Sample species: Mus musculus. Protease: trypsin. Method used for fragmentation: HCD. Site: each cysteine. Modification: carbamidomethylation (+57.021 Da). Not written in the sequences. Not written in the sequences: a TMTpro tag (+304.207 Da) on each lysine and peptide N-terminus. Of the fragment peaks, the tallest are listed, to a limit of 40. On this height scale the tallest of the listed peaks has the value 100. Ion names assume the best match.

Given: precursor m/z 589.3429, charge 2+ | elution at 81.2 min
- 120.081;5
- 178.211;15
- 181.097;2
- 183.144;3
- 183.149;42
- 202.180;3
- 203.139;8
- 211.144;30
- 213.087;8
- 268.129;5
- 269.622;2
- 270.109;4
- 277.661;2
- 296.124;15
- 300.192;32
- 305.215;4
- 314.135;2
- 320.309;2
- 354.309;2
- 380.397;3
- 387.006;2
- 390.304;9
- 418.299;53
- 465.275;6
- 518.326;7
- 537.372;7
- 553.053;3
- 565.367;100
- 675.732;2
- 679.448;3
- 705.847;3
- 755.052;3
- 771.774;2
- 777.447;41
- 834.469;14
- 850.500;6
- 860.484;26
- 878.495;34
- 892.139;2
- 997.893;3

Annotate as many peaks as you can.
203.139 -> y2+; 300.192 -> y3+; 418.299 -> b1+; 565.367 -> b2+; 777.447 -> b4+; 878.495 -> b5+; 860.484 -> b5-H2O+; 390.304 -> a1+; 537.372 -> a2+; 850.500 -> a5+; 183.149 -> PL-CO internal; 211.144 -> PL internal; 213.087 -> PD internal; 296.124 -> PDT-H2O internal; 314.135 -> PDT internal; 120.081 -> imm F; 305.215 -> tag ion

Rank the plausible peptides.
#1 LFPDTPLA (firm, 98%)

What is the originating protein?
Interleukin enhancer-binding factor 3 (Ilf3, Q9Z1X4), residues 588 to 595.

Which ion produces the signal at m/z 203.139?
m/z 203.139 is y2+: the last 2 residues (LA), charge 1+.

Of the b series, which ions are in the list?
b1, b2, b4 and b5.

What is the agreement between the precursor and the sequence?
Referenced to the computed m/z of 589.3430, the error is -0.2 ppm.